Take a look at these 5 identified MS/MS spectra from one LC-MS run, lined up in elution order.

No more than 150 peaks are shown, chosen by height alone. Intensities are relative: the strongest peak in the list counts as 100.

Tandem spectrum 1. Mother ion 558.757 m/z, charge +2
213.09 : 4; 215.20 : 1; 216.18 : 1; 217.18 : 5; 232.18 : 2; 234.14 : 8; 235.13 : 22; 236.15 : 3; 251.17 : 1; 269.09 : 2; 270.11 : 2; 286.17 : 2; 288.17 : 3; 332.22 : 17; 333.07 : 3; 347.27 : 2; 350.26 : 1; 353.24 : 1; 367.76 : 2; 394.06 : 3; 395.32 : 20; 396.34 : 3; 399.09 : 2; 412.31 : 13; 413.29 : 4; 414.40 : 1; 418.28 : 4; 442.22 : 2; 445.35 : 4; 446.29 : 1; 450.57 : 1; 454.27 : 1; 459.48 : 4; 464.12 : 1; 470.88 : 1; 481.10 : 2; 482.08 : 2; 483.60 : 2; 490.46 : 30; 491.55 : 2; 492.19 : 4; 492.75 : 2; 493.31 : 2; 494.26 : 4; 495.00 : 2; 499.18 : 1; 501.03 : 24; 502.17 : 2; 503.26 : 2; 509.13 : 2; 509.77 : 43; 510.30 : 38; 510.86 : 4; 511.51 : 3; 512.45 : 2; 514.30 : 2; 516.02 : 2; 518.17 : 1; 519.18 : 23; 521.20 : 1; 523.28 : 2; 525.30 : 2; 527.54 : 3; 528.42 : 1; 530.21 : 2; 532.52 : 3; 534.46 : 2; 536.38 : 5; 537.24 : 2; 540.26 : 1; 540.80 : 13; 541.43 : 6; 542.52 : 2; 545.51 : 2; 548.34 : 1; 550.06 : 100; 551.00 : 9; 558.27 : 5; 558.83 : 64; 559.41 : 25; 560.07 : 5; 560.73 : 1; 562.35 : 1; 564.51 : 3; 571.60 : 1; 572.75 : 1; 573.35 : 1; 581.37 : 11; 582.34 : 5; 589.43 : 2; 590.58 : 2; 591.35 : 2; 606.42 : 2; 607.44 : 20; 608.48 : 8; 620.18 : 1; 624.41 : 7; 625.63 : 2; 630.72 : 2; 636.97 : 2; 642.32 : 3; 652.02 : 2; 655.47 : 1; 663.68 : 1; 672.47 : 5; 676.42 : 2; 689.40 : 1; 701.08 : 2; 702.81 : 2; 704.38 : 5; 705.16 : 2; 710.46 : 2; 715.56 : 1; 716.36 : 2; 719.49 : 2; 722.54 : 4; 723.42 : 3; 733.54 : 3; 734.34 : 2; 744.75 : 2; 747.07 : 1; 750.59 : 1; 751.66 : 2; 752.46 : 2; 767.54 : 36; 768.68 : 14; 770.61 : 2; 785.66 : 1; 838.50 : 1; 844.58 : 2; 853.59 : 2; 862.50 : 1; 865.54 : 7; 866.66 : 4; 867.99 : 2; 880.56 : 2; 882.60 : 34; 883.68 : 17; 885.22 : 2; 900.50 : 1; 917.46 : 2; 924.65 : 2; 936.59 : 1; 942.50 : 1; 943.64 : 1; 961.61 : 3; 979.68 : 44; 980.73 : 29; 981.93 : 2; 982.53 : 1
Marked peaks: 347.27 [y3 +TAR], 418.28 [y4 +A], 581.37 [y5 +Y], 710.46 [y6 +E], 767.54 [y7 +G], 882.60 [y8 +D], 979.68 [y9 +P], 490.46 [y9(2+)], 235.13 [b2 +HP], 536.38 [b5 +DGE], 865.54 [y8-NH3], 961.61 [y9-H2O], 217.18 [b2-H2O], 332.22 [b3-H2O], 752.46 [b7-H2O], 550.06 [prec-H2O(2+)], 582.34 [y5 isotope], 768.68 [y7 isotope], 866.66 [y8-NH3 isotope], 883.68 [y8 isotope], 980.73 [y9 isotope]
Proposed peptides:
1. HPDGEYATAR - 90%
2. HPDGEAYTAR - 5%
Theoretical neutral mass: 1115.4996 Da
Cleavages seen: 7 of 9

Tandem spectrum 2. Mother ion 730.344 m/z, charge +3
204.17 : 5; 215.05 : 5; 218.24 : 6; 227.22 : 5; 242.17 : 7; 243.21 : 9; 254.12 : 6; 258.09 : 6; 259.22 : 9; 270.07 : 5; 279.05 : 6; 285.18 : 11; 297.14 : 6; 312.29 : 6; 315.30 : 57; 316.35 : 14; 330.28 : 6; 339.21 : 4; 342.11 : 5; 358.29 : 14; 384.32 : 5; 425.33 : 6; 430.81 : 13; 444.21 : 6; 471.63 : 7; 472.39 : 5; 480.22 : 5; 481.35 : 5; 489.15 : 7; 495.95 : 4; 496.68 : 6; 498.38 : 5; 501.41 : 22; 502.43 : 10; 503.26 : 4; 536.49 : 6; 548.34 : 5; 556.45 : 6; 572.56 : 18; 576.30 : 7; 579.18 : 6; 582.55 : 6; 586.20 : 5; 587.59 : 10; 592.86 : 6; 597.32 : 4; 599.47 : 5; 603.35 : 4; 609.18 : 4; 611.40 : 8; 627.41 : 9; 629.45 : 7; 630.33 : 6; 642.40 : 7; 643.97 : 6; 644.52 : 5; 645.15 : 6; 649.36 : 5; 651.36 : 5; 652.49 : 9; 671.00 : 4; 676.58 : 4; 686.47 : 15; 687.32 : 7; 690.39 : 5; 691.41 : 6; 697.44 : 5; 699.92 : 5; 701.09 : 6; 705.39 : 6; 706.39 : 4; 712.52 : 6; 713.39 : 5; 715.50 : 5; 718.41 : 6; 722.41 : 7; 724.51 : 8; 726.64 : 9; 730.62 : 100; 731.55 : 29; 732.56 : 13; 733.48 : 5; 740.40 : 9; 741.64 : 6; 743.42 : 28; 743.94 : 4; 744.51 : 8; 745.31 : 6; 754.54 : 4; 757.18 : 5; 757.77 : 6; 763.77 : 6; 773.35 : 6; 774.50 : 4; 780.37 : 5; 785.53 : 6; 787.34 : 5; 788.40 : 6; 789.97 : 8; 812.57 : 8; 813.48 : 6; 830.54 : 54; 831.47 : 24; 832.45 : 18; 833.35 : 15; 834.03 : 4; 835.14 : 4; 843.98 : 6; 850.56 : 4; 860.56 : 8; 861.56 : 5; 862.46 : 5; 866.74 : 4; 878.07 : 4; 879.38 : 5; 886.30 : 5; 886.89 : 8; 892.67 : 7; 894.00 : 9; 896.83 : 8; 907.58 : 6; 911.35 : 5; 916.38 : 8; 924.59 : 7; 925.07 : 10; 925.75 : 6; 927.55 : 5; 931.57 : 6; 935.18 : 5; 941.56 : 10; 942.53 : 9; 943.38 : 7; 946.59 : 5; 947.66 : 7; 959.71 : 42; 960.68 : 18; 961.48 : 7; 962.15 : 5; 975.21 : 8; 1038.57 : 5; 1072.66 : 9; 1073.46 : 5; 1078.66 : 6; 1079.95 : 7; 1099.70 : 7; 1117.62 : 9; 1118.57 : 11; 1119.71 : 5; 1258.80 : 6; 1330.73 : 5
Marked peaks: 218.24 [y2 +AK], 315.30 [y3 +P], 501.41 [y5 +GE], 572.56 [y6 +A], 686.47 [y7 +N], 743.42 [y8 +G], 830.54 [y9 +S], 959.71 [y10 +E], 1072.66 [y11 +L], 1258.80 [y13 +GE], 285.18 [b3 +GIN], 642.40 [b6 +PIM[+15.9949]], 860.56 [b8 +MS], 931.57 [b9 +A], 1117.62 [b11 +GE], 941.56 [y10-H2O], 687.32 [y7 isotope], 831.47 [y9 isotope], 861.56 [b8 isotope], 960.68 [y10 isotope]
Proposed peptides:
1. GINPIM[+15.9949]MSAGELESGNAGEPAK - 85%
2. GINPIMM[+15.9949]SAGELESGNAGEPAK - 10%
Theoretical neutral mass: 2188.0140 Da
Cleavages seen: 13 of 21

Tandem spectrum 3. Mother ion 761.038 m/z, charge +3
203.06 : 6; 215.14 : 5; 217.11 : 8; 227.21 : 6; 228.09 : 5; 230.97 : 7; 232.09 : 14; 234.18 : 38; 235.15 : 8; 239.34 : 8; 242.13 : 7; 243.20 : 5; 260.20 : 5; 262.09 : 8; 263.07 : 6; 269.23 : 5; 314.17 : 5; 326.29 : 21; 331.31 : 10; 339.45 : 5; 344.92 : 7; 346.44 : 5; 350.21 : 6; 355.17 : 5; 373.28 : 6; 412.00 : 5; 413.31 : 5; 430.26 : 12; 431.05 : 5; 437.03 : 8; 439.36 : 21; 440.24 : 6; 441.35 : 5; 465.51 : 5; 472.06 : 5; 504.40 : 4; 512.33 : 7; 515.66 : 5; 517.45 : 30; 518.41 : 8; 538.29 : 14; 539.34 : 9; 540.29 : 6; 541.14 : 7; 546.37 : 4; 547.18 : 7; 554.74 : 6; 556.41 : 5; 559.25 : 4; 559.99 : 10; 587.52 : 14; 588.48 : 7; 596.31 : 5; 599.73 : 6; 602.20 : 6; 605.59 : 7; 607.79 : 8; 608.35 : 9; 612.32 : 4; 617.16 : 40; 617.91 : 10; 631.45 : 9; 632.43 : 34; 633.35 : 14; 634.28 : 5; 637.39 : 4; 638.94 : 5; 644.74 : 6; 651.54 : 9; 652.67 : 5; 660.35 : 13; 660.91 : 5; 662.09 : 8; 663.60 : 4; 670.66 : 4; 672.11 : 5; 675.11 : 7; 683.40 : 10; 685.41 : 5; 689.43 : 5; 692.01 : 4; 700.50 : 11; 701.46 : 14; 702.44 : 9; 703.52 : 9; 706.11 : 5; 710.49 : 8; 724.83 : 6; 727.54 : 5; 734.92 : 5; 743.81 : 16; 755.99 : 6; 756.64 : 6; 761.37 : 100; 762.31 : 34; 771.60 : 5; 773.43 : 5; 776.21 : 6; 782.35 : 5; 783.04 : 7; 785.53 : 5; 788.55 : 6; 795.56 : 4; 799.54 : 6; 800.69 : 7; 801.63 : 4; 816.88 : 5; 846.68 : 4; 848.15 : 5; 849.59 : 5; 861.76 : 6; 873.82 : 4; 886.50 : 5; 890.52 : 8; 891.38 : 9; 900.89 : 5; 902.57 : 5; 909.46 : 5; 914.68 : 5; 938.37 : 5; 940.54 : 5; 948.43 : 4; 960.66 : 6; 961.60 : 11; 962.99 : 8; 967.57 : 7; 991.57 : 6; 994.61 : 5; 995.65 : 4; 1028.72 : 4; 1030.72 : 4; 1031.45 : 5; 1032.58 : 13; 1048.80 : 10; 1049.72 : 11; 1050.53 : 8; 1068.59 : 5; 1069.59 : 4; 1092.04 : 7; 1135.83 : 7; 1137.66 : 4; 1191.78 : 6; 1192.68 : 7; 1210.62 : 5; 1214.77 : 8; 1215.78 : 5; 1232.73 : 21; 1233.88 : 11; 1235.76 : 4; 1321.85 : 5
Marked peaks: 232.09 [y2 +GR], 430.26 [y4 +VV], 517.45 [y5 +S], 632.43 [y6 +N[+0.9840]], 890.52 [y8 +EE], 991.57 [y9 +T], 1232.73 [y12 +PSG], 617.16 [y12(2+)], 660.35 [y13(2+) +S], 848.15 [y16(2+) +IVY], 587.52 [b5], 700.50 [b6 +I], 799.54 [b7 +V], 1049.72 [b9 +YS], 1032.58 [b9-NH3], 234.18 [a2], 331.31 [y3 or a3], 518.41 [y5 isotope], 588.48 [b5 isotope], 633.35 [y6 isotope], 1050.53 [b9 isotope]
Proposed peptides:
1. NFPVEIVYSPSGTEEN[+0.9840]SVVGR - 95%
Theoretical neutral mass: 2280.0910 Da
Cleavages seen: 11 of 20

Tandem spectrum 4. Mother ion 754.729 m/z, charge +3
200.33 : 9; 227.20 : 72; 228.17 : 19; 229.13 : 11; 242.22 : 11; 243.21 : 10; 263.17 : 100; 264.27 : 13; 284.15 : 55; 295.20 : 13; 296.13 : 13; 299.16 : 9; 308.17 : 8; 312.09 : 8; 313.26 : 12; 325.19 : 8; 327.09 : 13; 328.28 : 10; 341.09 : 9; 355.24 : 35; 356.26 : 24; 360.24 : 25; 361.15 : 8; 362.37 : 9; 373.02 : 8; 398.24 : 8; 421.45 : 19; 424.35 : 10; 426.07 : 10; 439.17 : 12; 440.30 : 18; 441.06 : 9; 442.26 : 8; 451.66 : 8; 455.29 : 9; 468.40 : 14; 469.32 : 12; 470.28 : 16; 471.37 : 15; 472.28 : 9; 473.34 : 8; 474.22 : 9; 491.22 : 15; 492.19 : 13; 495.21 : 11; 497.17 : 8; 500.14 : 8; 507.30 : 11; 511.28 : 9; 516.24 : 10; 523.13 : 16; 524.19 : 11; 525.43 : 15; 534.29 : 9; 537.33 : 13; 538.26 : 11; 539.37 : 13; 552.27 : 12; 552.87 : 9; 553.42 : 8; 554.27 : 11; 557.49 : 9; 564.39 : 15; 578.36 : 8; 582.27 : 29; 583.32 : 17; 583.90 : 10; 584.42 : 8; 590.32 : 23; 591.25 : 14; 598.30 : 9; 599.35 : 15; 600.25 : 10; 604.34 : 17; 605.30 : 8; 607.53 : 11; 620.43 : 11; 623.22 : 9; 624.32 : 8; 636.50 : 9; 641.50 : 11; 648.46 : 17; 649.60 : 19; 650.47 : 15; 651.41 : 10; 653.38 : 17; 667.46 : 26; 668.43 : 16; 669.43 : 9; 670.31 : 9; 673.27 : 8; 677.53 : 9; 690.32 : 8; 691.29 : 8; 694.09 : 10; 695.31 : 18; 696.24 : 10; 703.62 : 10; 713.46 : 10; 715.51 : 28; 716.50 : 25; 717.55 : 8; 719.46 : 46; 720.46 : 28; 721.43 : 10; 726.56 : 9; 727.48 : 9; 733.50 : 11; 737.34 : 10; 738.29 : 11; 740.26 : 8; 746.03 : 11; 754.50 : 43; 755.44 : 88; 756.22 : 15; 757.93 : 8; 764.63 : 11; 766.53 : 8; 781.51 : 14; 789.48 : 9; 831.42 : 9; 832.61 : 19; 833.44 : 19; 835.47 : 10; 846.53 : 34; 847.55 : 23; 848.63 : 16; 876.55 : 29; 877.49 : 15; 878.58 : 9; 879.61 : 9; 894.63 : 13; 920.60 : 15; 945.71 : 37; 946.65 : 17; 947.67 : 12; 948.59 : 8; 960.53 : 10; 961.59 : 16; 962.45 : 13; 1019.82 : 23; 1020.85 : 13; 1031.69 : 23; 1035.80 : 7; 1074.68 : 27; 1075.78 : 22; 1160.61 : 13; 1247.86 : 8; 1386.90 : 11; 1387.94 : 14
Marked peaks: 295.20 [y2 +IY], 650.47 [y7], 876.55 [y9 +PE], 227.20 [b2 +LL], 715.51 [b6], 846.53 [b7 +M], 945.71 [b8 +V], 1074.68 [b9 +E], 1386.90 [b12 +IQA], 694.09 [b12(2+)], 847.55 [b7 isotope], 877.49 [y9 isotope], 946.65 [b8 isotope], 1075.78 [b9 isotope]
Proposed peptides:
1. LLEPVYMVEIQAPEGALGGIY - 85%
Theoretical neutral mass: 2261.1654 Da
Cleavages seen: 8 of 20

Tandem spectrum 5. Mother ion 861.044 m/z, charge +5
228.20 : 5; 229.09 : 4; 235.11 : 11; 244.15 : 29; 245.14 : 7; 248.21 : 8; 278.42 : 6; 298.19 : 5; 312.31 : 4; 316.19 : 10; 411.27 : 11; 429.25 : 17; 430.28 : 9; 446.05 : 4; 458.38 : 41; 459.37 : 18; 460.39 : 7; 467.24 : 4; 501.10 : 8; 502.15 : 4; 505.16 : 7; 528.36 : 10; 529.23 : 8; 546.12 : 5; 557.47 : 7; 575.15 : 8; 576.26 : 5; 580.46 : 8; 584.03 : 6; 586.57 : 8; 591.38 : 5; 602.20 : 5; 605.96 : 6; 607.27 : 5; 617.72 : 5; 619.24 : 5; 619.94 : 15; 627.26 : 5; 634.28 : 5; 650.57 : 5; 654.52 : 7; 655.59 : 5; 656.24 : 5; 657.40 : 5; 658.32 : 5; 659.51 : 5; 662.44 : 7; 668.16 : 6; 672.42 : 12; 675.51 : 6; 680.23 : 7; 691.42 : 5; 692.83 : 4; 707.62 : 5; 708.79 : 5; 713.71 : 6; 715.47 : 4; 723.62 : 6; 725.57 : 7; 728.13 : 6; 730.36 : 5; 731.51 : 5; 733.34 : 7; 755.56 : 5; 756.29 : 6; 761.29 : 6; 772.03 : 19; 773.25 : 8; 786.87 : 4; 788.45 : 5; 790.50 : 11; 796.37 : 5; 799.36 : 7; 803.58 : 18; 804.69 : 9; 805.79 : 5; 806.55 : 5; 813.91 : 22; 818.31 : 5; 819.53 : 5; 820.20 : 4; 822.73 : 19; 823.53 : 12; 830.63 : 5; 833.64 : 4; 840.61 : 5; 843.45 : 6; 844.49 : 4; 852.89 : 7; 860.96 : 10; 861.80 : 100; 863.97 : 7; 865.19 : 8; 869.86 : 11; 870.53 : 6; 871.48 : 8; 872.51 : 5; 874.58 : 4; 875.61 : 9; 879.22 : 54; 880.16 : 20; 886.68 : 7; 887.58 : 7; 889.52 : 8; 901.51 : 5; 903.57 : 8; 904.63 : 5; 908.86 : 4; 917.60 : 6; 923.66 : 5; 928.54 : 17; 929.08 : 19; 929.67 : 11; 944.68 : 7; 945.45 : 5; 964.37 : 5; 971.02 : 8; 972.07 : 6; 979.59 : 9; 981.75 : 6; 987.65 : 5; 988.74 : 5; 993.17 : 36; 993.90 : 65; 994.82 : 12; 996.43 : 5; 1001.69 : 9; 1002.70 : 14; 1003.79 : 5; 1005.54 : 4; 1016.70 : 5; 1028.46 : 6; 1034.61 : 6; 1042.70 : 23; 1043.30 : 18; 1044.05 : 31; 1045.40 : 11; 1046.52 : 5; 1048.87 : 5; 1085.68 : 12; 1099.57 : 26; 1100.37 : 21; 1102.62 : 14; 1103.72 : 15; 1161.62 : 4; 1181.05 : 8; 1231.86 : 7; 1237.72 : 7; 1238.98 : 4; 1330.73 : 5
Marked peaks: 248.21 [y2 +TK], 458.38 [y4 +PL], 557.47 [y5 +V], 672.42 [y6 +D], 886.68 [y8 +DV], 1001.69 [y9 +D], 1102.62 [y10 +T], 228.20 [b2 +RA], 772.03 [b14(2+)], 822.73 [b15(2+) +T], 879.22 [b16(2+) +L], 928.54 [b17(2+) +V], 993.17 [b18(2+) +E], 1042.70 [b19(2+) +V], 1099.57 [b20(2+) +L], 1237.72 [b22(2+) +YN], 467.24 [b4-H2O], 1161.62 [b11-H2O]
Proposed peptides:
1. RAQEAVVN[+0.9840]GRPFSETLVEVLYNINEQLQTDDVDVPLTK - 85%
Theoretical neutral mass: 4300.1863 Da
Cleavages seen: 16 of 37

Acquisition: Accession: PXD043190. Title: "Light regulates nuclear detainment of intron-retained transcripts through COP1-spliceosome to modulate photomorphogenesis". The material is from Arabidopsis thaliana. Experimental condition: genotype: DCS4 overexpression (Flag tag); treatment: immunoprecipitation bait DCS4 (Flag tag). enzyme=trypsin. Which instrument and fragmentation? Orbitrap Fusion and HCD. Fragment tolerance: 0.5 m/z.